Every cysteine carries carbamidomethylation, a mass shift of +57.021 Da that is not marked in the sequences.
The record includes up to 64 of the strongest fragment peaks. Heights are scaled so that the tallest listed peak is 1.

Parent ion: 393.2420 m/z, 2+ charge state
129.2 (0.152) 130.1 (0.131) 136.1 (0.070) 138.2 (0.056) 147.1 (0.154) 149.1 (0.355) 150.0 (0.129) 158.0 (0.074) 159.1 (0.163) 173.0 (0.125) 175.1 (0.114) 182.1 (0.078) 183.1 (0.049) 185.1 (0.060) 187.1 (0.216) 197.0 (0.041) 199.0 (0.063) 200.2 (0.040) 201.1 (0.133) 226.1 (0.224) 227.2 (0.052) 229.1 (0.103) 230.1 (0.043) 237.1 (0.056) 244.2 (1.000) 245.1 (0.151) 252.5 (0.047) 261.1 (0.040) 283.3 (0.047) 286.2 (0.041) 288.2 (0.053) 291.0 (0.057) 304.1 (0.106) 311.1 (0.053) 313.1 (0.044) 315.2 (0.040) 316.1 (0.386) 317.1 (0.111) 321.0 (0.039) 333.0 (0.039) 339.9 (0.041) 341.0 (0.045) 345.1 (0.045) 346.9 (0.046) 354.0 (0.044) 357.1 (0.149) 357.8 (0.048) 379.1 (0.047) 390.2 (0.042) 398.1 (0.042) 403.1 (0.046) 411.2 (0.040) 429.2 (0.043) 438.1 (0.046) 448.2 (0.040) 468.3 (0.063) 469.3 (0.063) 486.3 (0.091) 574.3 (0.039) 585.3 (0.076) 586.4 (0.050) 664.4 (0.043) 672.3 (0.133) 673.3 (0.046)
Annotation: [(129.2, "y(1)-18"), (147.1, "y(1)"), (173.0, "a(2)"), (201.1, "b(2)"), (226.1, "y(2)-18"), (244.2, "y(2)"), (357.1, "y(3)"), (411.2, "b(4)-18"), (429.2, "b(4)"), (468.3, "y(4)-18"), (486.3, "y(4)"), (585.3, "y(5)"), (672.3, "y(6)"), (673.3, "y(6) M+1")]
First choice: LSVEIPK
Reliability: 99%
PTMs: none
Formula: C36H64N8O11
Calculated mass: 784.4695 Da
Share of listed intensity explained: 39%
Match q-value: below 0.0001
Measured neutral mass: 784.469 Da
Stretches of unproven order: none

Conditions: Species of origin: Trichodesmium erythraeum IMS101. Sample conditions: strain: IMS101. Peptides were generated by digestion with trypsin. Source instrument: Orbitrap Fusion. Low-resolution MS/MS; allow 0.5 m/z on fragment masses.